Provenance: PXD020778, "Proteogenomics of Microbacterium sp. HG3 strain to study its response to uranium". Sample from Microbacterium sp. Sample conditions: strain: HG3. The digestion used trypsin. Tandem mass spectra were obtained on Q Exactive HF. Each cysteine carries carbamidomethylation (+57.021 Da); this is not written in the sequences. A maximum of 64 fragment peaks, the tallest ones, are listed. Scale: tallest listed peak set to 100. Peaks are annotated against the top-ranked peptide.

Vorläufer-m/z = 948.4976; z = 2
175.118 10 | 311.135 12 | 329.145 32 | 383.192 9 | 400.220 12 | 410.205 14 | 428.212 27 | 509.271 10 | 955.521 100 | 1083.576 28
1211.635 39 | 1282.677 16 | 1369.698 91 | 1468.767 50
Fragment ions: 175.118 -> y1, 955.521 -> y9, 1083.576 -> y10, 1211.635 -> y11, 1282.677 -> y12, 1369.698 -> y13, 1468.767 -> y14, 329.145 -> b4, 428.212 -> b5, 311.135 -> b4-H2O, 410.205 -> b5-H2O, 509.271 -> b6-H2O, 400.220 -> a5
Leading candidate: EGAAVVSAQQPAEAAEVLR [0.90]
Modifications: none
Matched intensity: 98%
Cleavages seen: 8 of 18
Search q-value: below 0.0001